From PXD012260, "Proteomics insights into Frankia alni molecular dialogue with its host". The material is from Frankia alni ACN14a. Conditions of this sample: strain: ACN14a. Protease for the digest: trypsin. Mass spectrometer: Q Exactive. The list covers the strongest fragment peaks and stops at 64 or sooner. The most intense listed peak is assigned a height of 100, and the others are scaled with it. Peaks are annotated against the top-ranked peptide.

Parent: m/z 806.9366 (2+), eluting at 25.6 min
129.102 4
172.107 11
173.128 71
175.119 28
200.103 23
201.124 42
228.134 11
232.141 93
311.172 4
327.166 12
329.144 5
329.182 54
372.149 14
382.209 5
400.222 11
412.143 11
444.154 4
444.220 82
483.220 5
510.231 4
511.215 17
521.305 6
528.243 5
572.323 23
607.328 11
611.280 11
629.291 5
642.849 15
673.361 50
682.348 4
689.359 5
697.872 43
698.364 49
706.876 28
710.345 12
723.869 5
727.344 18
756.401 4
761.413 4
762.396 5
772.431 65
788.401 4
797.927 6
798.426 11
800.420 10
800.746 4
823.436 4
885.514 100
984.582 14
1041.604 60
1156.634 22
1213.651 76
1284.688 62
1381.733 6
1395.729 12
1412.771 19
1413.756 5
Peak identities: y1+ +R at 175.119 | y2+ +G at 232.141 | y4+ +PD at 444.220 | y6+ +TK at 673.361 | y7+ +V at 772.431 | y8+ +I at 885.514 | y9+ +V at 984.582 | y10+ +G at 1041.604 | y10++ at 521.305 | y11+ +D at 1156.634 | y12+ +G at 1213.651 | y12++ at 607.328 | y13+ +A at 1284.688 | y13++ at 642.849 | y14++ +Q at 706.876 | b2+ +TV at 201.124 | b3+ +Q at 329.182 | b4+ +A at 400.222 | b7+ +GDG at 629.291 | b14+ at 1381.733 | y14-NH3+ at 1395.729 | y14-H2O++ at 697.872 | y14-NH3++ at 698.364 | b3-H2O+ at 311.172 | b4-H2O+ at 382.209 | b7-H2O+ at 611.280 | b8-H2O+ at 710.345 | b9-H2O+ at 823.436 | a2+ at 173.128 | p-H2O++ at 797.927 | p-NH3++ at 798.426 | internal-QA-CO at 172.107 | internal-QA at 200.103 | internal-VQ at 228.134 | internal-GDGV at 329.144 | internal-QAGD at 372.149
First choice: TVQAGDGVIVTKPDGR [near certain]
Molecular formula: C68H117N21O24
Protein match: Possible iron-chelator utilization protein (FRAAL5597, Q0RE81)
Residues: 92-107
Measured neutral mass: 1611.859 Da